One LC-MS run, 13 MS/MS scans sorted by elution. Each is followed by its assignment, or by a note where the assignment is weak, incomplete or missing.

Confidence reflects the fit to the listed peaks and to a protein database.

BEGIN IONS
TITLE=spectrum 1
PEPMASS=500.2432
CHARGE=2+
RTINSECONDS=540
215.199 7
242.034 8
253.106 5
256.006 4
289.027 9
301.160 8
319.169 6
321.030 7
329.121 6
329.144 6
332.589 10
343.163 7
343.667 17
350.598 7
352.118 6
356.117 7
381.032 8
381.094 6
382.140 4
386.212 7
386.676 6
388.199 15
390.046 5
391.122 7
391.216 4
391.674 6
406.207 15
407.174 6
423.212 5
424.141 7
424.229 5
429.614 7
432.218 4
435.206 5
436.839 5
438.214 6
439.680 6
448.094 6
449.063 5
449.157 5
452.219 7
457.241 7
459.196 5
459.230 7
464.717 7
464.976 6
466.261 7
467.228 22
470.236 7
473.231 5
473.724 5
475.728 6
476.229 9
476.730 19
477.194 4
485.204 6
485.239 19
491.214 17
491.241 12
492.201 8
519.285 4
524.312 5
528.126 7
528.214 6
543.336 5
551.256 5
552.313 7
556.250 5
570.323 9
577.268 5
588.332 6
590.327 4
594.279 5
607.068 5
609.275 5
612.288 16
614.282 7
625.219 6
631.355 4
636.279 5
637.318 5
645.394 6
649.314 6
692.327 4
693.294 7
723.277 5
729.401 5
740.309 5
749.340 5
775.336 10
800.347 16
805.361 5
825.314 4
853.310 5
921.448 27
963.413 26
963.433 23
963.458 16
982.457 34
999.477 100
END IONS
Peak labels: 301.160 [y3-H2O]; 319.169 [y3]; 388.199 [y4-H2O]; 391.674 [y8-H2O^2]; 406.207 [y4]; 491.241 [prec-H2O^2]; 519.285 [y5]; 577.268 [b6-NH3]; 590.327 [y6]; 594.279 [b6]; 800.347 [y8]; 999.477 [prec]
What it could be: {"KADAALSSGR, carrying an aluminium ion in place of three protons (+23.958 Da) at an undetermined site": "40%"}

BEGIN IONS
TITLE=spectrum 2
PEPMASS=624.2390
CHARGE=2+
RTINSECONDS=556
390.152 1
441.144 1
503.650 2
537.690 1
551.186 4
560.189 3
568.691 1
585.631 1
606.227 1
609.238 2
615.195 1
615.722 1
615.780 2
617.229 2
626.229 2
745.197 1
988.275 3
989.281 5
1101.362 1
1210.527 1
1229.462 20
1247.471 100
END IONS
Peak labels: 615.722 [prec-NH3^2]; 745.197 [b7]; 988.275 [b9]; 1101.362 [b10]; 1247.471 [prec]
What it could be: {"SSQDSSDQDLK and a calcium ion in place of two protons (+37.947 Da), position not fixed by the fragments": "40%"}

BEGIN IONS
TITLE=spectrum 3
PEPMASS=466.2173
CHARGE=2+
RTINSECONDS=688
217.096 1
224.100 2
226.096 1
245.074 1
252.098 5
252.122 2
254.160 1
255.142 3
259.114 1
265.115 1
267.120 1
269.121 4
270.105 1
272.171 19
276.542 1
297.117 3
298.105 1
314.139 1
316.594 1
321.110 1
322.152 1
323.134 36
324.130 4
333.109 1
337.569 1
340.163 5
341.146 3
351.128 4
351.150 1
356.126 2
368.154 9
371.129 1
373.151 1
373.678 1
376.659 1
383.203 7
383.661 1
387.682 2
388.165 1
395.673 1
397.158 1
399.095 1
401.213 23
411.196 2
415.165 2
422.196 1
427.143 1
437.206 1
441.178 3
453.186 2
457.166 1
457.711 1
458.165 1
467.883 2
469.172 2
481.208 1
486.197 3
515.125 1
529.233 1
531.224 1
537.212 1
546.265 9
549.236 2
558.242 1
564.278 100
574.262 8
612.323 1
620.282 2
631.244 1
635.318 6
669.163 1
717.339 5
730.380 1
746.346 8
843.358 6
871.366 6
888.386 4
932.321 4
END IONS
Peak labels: 254.160 [y2-H2O]; 255.142 [y2-NH3]; 269.121 [a3]; 272.171 [y2]; 297.117 [b3]; 340.163 [a4]; 351.128 [b4-NH3]; 368.154 [b4]; 373.678 [y6-NH3^2]; 383.203 [y3-H2O]; 401.213 [y3]; 457.711 [prec-NH3^2]; 531.224 [b5]; 546.265 [y4-H2O]; 564.278 [y4]; 635.318 [y5]; 746.346 [y6-NH3]; 843.358 [y7-NH3]
What it could be: {"AD(-h2o)QAYEPR": "90%"}
Chemical formula: C40H58N12O14
Bond coverage: 4 of 7
From protein: Large ribosomal subunit protein uL5 (rplE, B8H4E6)

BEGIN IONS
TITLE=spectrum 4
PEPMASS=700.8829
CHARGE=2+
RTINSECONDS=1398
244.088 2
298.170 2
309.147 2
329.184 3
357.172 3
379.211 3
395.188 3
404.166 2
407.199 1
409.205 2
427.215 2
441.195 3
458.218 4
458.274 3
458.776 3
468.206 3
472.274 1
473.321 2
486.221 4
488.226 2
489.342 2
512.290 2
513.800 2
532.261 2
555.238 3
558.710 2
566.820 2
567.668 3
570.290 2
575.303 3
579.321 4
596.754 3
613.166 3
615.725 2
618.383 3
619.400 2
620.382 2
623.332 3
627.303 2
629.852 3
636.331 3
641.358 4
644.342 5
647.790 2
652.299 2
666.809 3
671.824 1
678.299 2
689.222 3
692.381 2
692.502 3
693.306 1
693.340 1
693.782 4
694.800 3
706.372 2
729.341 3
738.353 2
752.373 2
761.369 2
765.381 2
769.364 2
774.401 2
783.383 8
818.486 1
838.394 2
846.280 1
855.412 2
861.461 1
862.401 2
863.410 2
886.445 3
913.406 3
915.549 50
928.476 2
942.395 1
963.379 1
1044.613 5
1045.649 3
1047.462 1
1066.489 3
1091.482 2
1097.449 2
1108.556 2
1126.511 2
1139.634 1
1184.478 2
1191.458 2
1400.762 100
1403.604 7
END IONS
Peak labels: 357.172 [b4]; 427.215 [internal-EPSI]; 458.274 [y8^2]; 458.776 [y8^2+i]; 468.206 [b5-H2O]; 472.274 [internal-ETIK]; 486.221 [b5]; 489.342 [y4]; 513.800 [y9-H2O^2]; 618.383 [y5]; 644.342 [y12^2]; 652.299 [b7-H2O]; 692.381 [prec-NH3^2]; 765.381 [b8-H2O]; 783.383 [b8]; 818.486 [y7]; 915.549 [y8]; 1044.613 [y9]; 1108.556 [b11-H2O]; 1400.762 [prec]
What it could be: {"LGGEEPSIETIKK": "98%"}
Chemical formula: C61H105N15O22
Bond coverage: 6 of 12
From protein: Elongation factor G (fusA, B8H414)
Cleavage: one end was not made by the enzyme

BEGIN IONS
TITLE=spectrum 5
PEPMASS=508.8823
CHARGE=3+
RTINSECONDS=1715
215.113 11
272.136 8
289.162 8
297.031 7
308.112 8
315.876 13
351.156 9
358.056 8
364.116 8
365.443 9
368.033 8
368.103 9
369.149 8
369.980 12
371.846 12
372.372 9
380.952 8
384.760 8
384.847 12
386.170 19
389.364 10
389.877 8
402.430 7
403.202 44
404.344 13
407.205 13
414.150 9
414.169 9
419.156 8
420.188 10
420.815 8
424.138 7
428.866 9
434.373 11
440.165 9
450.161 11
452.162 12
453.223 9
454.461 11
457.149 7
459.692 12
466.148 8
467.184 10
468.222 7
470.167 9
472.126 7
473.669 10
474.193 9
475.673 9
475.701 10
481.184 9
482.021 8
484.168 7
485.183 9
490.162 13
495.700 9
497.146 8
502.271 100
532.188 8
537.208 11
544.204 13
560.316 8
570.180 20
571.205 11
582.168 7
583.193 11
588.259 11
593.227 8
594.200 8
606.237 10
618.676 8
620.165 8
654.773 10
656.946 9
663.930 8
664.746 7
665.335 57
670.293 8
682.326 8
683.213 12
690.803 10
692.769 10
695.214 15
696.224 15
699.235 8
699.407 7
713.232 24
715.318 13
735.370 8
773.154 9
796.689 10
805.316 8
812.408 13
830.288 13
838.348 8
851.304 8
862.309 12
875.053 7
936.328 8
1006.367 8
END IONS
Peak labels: 272.136 [y2-NH3]; 289.162 [y2]; 368.103 [internal-DLD(al)]; 403.202 [y3]; 502.271 [y4]; 665.335 [y5]; 690.803 [y11^2]; 695.214 [b7-H2O]; 713.232 [b7]; 812.408 [y6]
What it could be: {"SGDLDSNFYVNNR, carrying an aluminium ion in place of three protons (+23.958 Da) at an undetermined site": "90%"}
From protein: TonB dependent receptor (CCNA_03615, A0A0H3CDK2)

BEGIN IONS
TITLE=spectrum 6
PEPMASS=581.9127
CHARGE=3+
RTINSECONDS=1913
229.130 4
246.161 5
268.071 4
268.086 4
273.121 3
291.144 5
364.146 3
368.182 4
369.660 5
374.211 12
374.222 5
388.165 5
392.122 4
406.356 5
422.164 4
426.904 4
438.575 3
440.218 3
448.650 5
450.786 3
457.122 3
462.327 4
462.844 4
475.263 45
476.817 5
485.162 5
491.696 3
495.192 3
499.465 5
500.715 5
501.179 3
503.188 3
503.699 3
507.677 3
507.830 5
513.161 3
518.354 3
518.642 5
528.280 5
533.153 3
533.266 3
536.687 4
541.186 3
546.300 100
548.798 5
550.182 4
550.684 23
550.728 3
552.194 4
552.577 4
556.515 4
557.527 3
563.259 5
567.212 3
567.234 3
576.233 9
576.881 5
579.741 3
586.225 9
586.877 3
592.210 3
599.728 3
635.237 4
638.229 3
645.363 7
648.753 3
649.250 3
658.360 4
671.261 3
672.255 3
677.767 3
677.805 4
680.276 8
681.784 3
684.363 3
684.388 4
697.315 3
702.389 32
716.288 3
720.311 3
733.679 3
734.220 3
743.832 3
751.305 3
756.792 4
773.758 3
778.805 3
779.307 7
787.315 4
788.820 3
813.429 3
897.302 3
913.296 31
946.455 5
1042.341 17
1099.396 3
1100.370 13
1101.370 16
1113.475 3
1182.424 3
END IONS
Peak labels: 229.130 [y2-NH3]; 246.161 [y2]; 374.211 [y3]; 475.263 [y4]; 528.280 [y5-H2O]; 546.300 [y5]; 576.233 [prec-NH3^3]; 645.363 [y6]; 671.261 [y12-NH3^2]; 684.388 [y7-H2O]; 702.389 [y7]; 778.805 [y15-NH3^2]; 787.315 [y15^2]; 813.429 [y8-H2O]; 913.296 [b9]; 946.455 [y9]; 1042.341 [b10]
What it could be: {"GLGSAPFDDEGVATQAR and an iron(III) ion in place of three protons (+52.911 Da), position not fixed by the fragments": "90%"}
From protein: Zn-dependent protease family protein (CCNA_00311, A0A0H3C495)

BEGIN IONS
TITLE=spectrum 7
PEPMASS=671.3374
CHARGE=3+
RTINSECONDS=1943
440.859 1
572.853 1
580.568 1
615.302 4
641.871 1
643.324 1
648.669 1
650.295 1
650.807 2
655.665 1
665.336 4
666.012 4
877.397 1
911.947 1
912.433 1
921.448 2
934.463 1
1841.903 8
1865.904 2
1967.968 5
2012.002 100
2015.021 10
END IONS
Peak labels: no assignments
What it could be: unknown

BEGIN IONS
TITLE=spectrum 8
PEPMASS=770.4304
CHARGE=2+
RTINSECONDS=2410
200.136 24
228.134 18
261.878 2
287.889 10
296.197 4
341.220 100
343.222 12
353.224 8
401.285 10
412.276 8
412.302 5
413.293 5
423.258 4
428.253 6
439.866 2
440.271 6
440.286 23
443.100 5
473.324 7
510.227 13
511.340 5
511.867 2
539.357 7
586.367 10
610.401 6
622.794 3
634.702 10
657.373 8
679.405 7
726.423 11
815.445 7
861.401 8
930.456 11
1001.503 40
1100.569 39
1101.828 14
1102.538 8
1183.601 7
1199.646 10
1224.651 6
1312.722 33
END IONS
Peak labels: 200.136 [a2]; 228.134 [b2]; 341.220 [b3]; 401.285 [y3]; 440.286 [b4]; 539.357 [b5]; 586.367 [y5]; 610.401 [b6]; 815.445 [y7]; 930.456 [y8]; 1001.503 [y9]; 1100.569 [y10]; 1199.646 [y11]; 1312.722 [y12]
What it could be: {"(cam)-AVLVVADNDNALLR": "70%"}

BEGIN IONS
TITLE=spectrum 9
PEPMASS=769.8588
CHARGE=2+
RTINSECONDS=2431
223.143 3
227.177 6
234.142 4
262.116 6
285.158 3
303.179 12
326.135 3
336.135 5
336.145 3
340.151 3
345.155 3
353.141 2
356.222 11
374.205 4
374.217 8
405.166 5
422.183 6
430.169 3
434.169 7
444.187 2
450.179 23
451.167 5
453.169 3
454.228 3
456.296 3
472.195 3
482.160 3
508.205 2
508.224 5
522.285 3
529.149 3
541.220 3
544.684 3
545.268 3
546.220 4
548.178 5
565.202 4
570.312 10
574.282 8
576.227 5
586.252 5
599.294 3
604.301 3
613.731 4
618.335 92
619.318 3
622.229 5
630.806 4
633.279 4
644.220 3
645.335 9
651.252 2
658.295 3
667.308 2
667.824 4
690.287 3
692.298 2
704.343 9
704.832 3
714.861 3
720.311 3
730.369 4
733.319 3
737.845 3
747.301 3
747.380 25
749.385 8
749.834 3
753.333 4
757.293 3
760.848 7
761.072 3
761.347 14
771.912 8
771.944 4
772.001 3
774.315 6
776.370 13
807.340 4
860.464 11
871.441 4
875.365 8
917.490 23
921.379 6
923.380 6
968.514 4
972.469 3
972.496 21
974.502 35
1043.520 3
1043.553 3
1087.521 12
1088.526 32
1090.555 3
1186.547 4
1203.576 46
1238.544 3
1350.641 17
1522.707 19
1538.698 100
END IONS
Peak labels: 303.179 [y2]; 336.135 [b3]; 374.217 [y3]; 422.183 [a4]; 434.169 [internal-GFNN(deam)]; 450.179 [b4]; 545.268 [y10^2]; 548.178 [b5-NH3]; 565.202 [b5]; 618.335 [y5]; 622.229 [b6]; 667.308 [y12-NH3^2]; 704.343 [y13^2]; 747.380 [y6]; 760.848 [prec-H2O^2]; 761.347 [prec-NH3^2]; 774.315 [b8-H2O]; 860.464 [y7]; 917.490 [y8]; 921.379 [b9]; 974.502 [y9]; 1186.547 [y11-NH3]; 1203.576 [y11]; 1350.641 [y12]; 1538.698 [prec]
What it could be: {"MGFNN(deam)GGLEPFAQR": "95%"}
Chemical formula: C67H99N19O21S
Bond coverage: 11 of 13
From protein: Dihydroorotate dehydrogenase (quinone) (CCNA_00562, A0A0H3C744)

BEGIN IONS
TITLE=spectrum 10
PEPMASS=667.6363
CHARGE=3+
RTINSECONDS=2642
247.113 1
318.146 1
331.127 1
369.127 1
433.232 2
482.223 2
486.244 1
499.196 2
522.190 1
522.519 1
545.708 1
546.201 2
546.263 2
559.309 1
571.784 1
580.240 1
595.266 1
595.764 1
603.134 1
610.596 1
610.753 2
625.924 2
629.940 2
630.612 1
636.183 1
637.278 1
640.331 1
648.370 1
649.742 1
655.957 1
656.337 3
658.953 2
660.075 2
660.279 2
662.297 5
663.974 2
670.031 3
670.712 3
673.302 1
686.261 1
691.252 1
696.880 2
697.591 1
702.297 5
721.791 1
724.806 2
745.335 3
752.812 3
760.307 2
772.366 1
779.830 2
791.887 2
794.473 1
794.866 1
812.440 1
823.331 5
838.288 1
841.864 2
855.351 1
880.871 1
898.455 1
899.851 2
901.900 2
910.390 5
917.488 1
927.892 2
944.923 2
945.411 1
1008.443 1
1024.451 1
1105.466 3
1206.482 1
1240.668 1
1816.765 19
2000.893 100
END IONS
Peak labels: 482.223 [b5-NH3]; 629.940 [y17^3]; 702.297 [y12^2]; 1105.466 [b10]; 1816.765 [y16]; 2000.893 [prec]
What it could be: {"LAGQEVPAWDDVETSFAK, carrying a calcium ion in place of two protons (+37.947 Da) at an undetermined site": "40%"}

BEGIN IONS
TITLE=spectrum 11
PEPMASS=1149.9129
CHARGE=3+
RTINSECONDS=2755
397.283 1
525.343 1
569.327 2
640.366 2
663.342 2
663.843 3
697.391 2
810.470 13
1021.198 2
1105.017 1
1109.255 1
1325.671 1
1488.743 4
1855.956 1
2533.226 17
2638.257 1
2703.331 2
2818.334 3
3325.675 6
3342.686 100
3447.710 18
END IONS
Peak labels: 397.283 [b4]; 525.343 [b5]; 640.366 [b6]; 697.391 [b7]; 810.470 [b8]; 2638.257 [y23]; 2818.334 [b26]; 3447.710 [prec]
What it could be: {"VALLQDGIPLNDSGNYAIYPNQQMDSELIAK(cam)": "15%", "VALLQDGIPLNDSGNYAIYPNQQMDSE(cam)LIAK": "5%", "VALLQDGIPLNDSGNYAIYPNQQMD(cam)SELIAK": "5%", "VALLQDGIPLND(cam)SGNYAIYPNQQMDSELIAK": "5%"}

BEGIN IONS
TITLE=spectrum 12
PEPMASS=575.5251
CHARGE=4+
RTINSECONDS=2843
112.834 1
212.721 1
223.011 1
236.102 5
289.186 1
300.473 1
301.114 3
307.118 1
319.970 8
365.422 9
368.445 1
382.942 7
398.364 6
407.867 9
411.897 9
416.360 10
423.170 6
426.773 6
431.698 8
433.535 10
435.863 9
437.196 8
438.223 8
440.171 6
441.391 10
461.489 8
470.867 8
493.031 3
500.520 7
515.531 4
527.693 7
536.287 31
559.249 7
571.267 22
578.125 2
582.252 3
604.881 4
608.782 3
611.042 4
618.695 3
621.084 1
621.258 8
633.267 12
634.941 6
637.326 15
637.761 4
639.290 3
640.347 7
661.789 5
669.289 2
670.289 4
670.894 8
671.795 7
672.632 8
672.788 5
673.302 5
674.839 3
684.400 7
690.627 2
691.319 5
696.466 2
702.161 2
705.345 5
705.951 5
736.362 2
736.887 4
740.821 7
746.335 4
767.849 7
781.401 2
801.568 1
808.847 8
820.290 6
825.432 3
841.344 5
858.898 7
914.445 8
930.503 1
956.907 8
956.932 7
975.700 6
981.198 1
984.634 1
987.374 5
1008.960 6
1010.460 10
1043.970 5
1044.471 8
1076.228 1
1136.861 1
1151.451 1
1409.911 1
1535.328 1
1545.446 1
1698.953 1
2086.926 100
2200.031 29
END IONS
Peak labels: no assignments
What it could be: no confident match

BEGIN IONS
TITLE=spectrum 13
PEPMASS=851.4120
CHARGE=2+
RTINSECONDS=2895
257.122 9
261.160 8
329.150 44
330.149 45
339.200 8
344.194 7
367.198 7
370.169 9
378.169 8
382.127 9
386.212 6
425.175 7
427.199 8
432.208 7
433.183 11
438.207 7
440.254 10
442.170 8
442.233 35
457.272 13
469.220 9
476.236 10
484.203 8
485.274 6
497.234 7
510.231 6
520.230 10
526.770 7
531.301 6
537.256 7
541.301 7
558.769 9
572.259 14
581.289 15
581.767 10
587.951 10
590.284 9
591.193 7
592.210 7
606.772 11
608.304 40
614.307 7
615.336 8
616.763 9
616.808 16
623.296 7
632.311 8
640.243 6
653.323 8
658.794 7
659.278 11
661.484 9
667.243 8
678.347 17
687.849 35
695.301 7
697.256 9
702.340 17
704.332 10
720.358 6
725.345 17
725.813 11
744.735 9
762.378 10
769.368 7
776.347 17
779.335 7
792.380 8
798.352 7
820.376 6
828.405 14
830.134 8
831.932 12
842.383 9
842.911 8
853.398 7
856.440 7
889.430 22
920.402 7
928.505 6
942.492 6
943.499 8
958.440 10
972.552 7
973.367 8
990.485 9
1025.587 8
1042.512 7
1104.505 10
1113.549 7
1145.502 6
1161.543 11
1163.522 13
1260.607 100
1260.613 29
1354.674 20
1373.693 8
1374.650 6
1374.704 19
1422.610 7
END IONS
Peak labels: 329.150 [y2]; 432.208 [b4]; 442.233 [y3]; 541.301 [y4]; 572.259 [b6-H2O]; 590.284 [b6]; 776.347 [b8]; 842.911 [prec-NH3^2]; 889.430 [b9]; 990.485 [b10]; 1161.543 [b12]; 1260.607 [b13]; 1373.693 [b14]
What it could be: {"TTTQSAGEITGNVLFY": "90%"}
Chemical formula: C75H116N18O27
Bond coverage: 8 of 15
From protein: SapC surface layer protein (CCNA_00215, A0A0H3C4Q7)
Cleavage: one end was not made by the enzyme

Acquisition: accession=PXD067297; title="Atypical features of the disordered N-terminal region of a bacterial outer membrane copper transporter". Taxonomy: Caulobacter vibrioides NA1000. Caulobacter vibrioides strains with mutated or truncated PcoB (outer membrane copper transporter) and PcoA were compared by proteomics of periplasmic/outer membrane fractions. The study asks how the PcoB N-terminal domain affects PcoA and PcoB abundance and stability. Conditions of this sample: strain: NA1000; medium: PYE. The peptides come from proteins digested with trypsin. Spectrometer: timsTOF Pro.